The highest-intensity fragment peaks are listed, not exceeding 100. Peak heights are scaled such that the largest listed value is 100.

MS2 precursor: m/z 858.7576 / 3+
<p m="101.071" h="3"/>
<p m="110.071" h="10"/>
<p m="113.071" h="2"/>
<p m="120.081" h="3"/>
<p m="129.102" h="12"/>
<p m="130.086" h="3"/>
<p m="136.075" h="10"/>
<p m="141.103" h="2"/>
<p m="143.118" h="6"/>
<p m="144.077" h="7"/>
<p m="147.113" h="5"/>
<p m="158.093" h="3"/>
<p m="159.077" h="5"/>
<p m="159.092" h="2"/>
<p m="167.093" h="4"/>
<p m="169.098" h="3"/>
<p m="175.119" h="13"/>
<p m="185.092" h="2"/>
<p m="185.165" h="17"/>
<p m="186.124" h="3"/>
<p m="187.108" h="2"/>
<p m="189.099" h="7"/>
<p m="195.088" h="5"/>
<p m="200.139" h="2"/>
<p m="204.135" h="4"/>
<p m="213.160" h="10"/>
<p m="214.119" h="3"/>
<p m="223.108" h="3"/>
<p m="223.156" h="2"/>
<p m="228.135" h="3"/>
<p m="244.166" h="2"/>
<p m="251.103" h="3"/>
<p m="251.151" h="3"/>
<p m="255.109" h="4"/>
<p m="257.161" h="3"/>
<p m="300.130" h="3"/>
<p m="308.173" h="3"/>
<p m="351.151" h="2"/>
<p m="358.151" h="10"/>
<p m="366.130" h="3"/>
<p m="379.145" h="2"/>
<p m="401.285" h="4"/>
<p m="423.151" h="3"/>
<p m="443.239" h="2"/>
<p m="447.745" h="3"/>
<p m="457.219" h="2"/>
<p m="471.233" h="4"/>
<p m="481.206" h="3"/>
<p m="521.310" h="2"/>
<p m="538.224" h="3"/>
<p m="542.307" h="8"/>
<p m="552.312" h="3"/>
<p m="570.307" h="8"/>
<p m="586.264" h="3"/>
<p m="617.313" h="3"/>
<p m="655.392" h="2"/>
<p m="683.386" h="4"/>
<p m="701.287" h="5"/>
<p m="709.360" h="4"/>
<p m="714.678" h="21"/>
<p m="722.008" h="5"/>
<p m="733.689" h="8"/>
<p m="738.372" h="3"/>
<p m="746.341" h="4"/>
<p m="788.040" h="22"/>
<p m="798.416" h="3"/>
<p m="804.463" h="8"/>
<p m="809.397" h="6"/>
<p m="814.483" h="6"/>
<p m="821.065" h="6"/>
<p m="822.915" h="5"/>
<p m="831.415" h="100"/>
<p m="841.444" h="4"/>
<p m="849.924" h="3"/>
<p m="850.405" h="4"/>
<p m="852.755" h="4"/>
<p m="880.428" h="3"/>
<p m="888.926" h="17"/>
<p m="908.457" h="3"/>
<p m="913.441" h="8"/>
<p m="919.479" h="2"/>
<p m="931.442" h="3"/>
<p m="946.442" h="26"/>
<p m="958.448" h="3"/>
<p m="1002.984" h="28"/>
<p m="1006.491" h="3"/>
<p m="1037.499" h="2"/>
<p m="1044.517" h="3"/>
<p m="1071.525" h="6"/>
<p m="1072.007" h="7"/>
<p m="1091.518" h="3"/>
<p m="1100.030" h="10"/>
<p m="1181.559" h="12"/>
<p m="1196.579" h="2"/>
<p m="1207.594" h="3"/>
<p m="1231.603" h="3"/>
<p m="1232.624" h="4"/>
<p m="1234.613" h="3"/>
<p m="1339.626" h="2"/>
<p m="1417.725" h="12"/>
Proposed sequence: IVYGHLDDPANQEVERGETYLR, confident
Calculated monoisotopic mass: 2573.2510 Da | Intensity explained: 63% | Backbone bonds with an ion: 12 of 21
Peak identities: y14++ at 831.415 | y17++ at 1002.984 | y16++ at 946.442 | y20+++ at 788.040 | y15++ at 888.926 | a2+ at 185.165 | y1+ at 175.119 | y20++ at 1181.559 | int(YGH) at 358.151 | b2+ at 213.160 | imm H at 110.071 | y19++ at 1100.030 | imm Y at 136.075 | b8+ at 913.441 | a5+ at 542.307 | y19+++ at 733.689 | b5+ at 570.307 | y21+++ at 821.065 | y18++ at 1071.525 | y14-NH3++ at 822.915 | int(GH) at 195.088 | int(GH-CO) at 167.093 | int(YGHL) at 471.233 | precursor-H2O+++ at 852.755 | b6+ at 683.386 | y4+ at 552.312 | y10-NH3+ at 1234.613 | int(HL) at 251.151 | y1-NH3+ at 158.093 | int(PA) at 169.098 | b7+ at 798.416 | y8-NH3+ at 1006.491 | y10-H2O++ at 617.313 | y6+ at 738.372 | y7++ at 447.745 | y15-NH3++ at 880.428 | imm Q at 101.071 | y19-NH3++ at 1091.518 | int(HLDD) at 481.206 | int(GHL) at 308.173 | a6+ at 655.392 | int(PA-CO) at 141.103 | int(HL-CO) at 223.156 | b8++ at 457.219

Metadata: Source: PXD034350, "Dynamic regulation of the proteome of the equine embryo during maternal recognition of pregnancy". Derived from Equus caballus. The study examines how the proteome and transcriptome of the equine embryo change during maternal recognition of pregnancy. Embryos were collected by uterine flushing from mares on days 10 to 13 after ovulation, and proteins were compared mainly between small (≤5 mm) and large (≥7 mm) embryos. The sample: material: embryo (conceptus). Digestion enzyme: trypsin. Fragmentation by HCD; spectra measured on Q Exactive HF.